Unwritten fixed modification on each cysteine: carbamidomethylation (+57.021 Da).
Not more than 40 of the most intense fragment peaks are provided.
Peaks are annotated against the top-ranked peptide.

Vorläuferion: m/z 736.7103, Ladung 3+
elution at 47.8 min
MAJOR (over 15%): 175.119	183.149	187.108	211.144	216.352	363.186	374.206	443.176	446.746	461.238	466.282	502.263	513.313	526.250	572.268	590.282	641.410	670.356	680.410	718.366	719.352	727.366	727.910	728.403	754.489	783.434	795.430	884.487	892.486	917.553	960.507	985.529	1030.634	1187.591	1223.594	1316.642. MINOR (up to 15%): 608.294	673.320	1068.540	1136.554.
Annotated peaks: 175.119 [y1] | 187.108 [a2] | 443.176 [int(EPDT)] | 446.746 [y7(2+)] | 466.282 [y3] | 502.263 [y8-18(2+)] | 590.282 [int(PDTLY)] | 670.356 [b6] | 680.410 [y5] | 783.434 [b7] | 795.430 [y6] | 884.487 [b8] | 892.486 [y7] | 985.529 [b9] | 1136.554 [y9] | 1187.591 [b11] | 1223.594 [y10] | 1316.642 [b12]
ID: DVTRPTITTSDEPDTLYKR [0.99]
Modified residues: none; Monoisotopic mass: 2207.1070 Da; Share of listed intensity explained: 47%; Source protein: Small ribosomal subunit protein uS10m (Mrps10, Q80ZK0); Residues: 16-34; Organism: Mus musculus; Measured neutral mass: 2207.109 Da

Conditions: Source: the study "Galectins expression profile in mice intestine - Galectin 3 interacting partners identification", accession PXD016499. Sample from Mus musculus. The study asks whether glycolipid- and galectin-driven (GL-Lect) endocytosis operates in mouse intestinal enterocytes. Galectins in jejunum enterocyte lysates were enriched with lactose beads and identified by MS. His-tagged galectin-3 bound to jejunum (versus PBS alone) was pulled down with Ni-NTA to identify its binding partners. Sample details: strain: C57BL/6; material: jejunum enterocytes. The peptides result from digestion with trypsin. Fragmentation by HCD.